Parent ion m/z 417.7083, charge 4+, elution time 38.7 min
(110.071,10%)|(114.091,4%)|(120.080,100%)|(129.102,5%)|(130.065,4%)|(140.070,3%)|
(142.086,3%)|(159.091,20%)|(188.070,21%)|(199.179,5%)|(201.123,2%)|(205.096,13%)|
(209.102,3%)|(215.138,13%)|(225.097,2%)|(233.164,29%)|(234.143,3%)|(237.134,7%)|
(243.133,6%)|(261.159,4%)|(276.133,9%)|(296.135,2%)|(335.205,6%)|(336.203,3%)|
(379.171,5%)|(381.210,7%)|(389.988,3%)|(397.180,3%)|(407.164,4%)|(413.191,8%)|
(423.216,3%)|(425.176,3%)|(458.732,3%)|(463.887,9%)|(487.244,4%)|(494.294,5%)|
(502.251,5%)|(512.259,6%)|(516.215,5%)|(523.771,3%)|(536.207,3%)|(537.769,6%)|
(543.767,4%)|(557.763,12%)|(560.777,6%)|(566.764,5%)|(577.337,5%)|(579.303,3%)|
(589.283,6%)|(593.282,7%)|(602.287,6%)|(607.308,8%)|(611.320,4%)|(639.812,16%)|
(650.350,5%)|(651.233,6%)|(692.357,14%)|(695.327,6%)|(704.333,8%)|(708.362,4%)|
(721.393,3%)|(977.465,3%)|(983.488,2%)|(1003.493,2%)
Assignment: FLETGHEDKVVHAW
Est. probability: 99%
Modified residues: none
Chemical formula: C77H110N20O22
Bond coverage: 9 of 13
Protein: Starch-binding domain-containing protein 1 (STBD1, O95210)
Protein positions: 341-354
Taxon: Homo sapiens
Measured neutral mass: 1666.804 Da
Explained peaks: 205.096 y1; 276.133 y2; 413.191 y3; 512.259 y4; 983.488 y8; 560.777 y9++; 589.283 y10++; 639.812 y11++; 704.333 y12++; 261.159 b2; 695.327 y12-H2O++; 233.164 a2; 209.102 int(HA); 215.138 int(LE-CO); 237.134 int(VH); 243.133 int(LE); 296.135 int(TGH); 336.203 int(VVH); 425.176 int(ETGH); 110.071 imm. H; 120.080 imm. F; 159.091 imm. W

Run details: Source organism: Homo sapiens. Dissociation method: HCD.